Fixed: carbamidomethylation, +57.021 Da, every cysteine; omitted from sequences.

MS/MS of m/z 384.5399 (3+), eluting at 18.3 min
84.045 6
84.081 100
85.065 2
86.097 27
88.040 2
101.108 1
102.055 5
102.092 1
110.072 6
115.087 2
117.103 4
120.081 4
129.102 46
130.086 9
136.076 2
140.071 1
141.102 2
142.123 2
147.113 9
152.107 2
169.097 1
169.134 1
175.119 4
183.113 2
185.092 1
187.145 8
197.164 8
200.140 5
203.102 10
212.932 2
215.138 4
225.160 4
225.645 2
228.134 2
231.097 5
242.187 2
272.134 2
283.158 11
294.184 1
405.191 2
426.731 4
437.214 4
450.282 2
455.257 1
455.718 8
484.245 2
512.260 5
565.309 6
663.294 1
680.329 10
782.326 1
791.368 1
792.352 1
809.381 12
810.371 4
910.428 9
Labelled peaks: imm E-H2O 84.05 | imm K-NH3 84.08 | imm L/I 86.10 | imm D 88.04 | a1 101.11 | imm E 102.06 | imm F 120.08 | y1-H2O 129.10 | y1-NH3 130.09 | y1 147.11 | b2-NH3 225.16 | y3++ 225.65 | b2 242.19 | y4++ 283.16 | y2 294.18 | y6++ 405.19 | y3 450.28 | b4-NH3 455.26 | y7++ 455.72 | y8++ 512.26 | y4 565.31 | y5 680.33 | y6-H2O 791.37 | y6-NH3 792.35 | y6 809.38 | y7 910.43
Candidate: KLTEDDRFK
Conf.: 0.99
Modifications: none | Bond coverage: 8 of 8 | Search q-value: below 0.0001 | Order not fixed by the main ion series: none

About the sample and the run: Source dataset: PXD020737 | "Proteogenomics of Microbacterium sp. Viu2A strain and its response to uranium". Sample origin: Microbacterium sp. Conditions of this sample: strain: Viu2A. Digestion of the proteins employed trypsin. Spectra from Q Exactive HF.